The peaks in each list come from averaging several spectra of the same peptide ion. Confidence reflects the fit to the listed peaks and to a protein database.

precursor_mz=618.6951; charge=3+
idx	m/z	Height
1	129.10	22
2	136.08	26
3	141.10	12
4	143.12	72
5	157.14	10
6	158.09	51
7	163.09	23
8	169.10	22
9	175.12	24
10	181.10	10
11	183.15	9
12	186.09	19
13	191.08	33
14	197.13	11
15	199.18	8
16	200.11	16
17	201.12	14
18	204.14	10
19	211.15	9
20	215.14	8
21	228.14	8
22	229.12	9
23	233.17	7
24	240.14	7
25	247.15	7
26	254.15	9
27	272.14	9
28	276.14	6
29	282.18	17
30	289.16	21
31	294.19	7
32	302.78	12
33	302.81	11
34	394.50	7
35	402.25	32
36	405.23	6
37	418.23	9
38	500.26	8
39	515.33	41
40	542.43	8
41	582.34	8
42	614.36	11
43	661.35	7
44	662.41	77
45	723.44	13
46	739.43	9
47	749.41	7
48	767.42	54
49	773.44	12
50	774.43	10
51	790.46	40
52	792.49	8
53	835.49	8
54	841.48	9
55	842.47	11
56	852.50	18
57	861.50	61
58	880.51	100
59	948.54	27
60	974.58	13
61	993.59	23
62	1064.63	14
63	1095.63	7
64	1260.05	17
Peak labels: {"175.12": "y1 +R", "289.16": "y2 +N", "402.25": "y3 +L", "515.33": "y4 +L", "662.41": "y5 +F", "790.46": "y6 +Q", "861.50": "y7 +A", "974.58": "y8 +L", "500.26": "b5", "767.42": "b8 +PVA", "880.51": "b9 +L", "993.59": "b10 +L", "1064.63": "b11 +A", "158.09": "y1-NH3", "272.14": "y2-NH3", "773.44": "y6-NH3", "749.41": "b8-H2O", "739.43": "a8", "197.13": "int. PV", "200.11": "int. AQ", "228.14": "int. LN", "276.14": "int. QF", "774.43": "y6-NH3+i"}
Proposed peptide: GAT(cam)GRPVALLAQFLLNR
Certainty: 99%
PTMs: carbamidomethylation on T3; Calculated monoisotopic mass: 1853.0636 Da; Cleavages seen: 10 of 16; From protein: Cytosol aminopeptidase (pepA, P68767); Residues: 480-496; Order taken from the database: G1-R5, P6-A8

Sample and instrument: Material from Escherichia coli was analysed. Dissociation method: HCD.